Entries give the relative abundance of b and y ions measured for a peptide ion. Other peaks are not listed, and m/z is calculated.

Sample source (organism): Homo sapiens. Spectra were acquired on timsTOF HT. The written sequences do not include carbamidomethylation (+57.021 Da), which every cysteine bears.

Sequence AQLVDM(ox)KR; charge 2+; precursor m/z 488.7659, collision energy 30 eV
303.2139	100	y2
313.1870	79	b3
450.2493	97	y3
565.2762	54	y4
664.3447	56	y5
777.4287	78	y6

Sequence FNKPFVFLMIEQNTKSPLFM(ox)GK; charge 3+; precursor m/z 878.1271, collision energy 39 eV
367.2052	45	b6^2
390.2136	37	b3
733.4032	40	b6
795.4069	30	y7
876.9548	73	y15^2
919.4871	85	b15^2
923.5019	62	y8
963.0031	52	b16^2
1024.5496	32	y9
1068.0715	45	b18^2
1122.0837	53	y19^2
1243.1527	73	y21^2
1395.6937	100	y12

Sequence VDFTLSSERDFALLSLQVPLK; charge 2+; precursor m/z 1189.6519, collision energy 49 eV
357.2496	100	y3
463.2187	73	b4
584.3766	39	y5
784.4927	48	y7
1010.6608	44	y9
1228.7664	39	y11
1297.6060	28	b11
1481.7271	47	b13
1594.8112	31	b14